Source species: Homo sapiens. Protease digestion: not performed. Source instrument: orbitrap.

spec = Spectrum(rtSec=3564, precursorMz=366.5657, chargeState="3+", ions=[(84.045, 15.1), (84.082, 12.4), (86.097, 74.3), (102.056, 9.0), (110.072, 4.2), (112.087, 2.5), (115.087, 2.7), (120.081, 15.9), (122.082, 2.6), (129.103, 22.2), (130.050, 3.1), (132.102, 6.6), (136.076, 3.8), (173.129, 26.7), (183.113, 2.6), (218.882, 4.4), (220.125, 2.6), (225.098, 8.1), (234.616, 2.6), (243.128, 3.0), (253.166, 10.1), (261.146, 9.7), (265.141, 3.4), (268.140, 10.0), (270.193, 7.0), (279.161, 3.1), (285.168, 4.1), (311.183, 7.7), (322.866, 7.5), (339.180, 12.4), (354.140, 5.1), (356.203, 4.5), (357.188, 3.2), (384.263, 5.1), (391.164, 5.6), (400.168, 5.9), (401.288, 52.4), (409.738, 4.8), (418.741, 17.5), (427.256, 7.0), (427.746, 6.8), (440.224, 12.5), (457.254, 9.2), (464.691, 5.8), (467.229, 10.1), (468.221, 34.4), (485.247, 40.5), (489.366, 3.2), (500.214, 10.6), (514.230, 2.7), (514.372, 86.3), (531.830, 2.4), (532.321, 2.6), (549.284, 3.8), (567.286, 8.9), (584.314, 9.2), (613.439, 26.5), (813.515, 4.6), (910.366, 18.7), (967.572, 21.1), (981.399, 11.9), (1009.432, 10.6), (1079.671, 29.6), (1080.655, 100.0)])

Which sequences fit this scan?
- QRAEVIRIL [0.99]

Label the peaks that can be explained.
84.045 immonium E-H2O, 86.097 immonium L/I, 102.056 immonium E, 112.087 immonium R-NH3, 132.102 y1, 234.616 b4-NH3^2, 243.128 b4^2, 268.140 b2-NH3, 270.193 IR internal, 285.168 b2, 339.180 b3-NH3, 356.203 b3, 357.188 RAE internal, 384.263 y3-NH3, 401.288 y3, 418.741 b7-NH3^2, 427.256 b7^2, 457.254 a4, 468.221 b4-NH3, 485.247 b4, 514.372 y4, 567.286 b5-NH3, 584.314 b5, 613.439 y5, 813.515 y7

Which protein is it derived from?
Acetyl-CoA carboxylase 1 (ACACA, Q13085), residues 2330 to 2338.

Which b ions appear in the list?
b2, b3, b4, b5 and b7.

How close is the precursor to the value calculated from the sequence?
The theoretical m/z is 366.5645, which gives an error of +3.3 ppm.

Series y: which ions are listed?
y1, y3, y4, y5 and y7.